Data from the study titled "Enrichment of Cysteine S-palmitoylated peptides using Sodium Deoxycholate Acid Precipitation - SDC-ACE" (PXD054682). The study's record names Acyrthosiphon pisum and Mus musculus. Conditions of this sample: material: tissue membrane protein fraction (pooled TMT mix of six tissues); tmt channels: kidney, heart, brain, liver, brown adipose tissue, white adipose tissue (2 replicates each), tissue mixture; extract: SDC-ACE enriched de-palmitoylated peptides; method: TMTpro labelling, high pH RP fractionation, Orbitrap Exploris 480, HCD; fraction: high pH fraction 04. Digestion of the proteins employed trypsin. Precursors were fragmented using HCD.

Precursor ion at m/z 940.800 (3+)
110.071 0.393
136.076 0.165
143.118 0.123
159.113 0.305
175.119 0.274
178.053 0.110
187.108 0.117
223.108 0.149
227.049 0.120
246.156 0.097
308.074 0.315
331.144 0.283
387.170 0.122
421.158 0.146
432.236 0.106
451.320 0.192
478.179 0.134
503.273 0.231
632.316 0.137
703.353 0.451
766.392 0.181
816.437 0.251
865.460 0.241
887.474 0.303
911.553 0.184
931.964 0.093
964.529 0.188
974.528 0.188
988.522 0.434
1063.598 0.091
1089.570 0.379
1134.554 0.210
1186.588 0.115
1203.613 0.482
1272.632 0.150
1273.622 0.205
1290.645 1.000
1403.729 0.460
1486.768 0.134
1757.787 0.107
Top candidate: (tmtpro)-LGMC(cam)VVVAGNDEHC(cam)GQEVVSSIR (90%)
Molecular formula: C110[13C]7H195N33[15N]2O39S3
Calculated monoisotopic mass: 2819.3689 Da
Share of listed intensity explained: 20%
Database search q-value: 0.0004
Stretches of unproven order: L1-C4, A8-H13, G15-I22
Explained peaks: {"y1": 175.119, "y9": 974.528, "y10": 1134.554, "y16": 1757.787, "b4": 766.392, "b5": 865.460, "b6": 964.529, "b7": 1063.598, "immonium H": 110.071}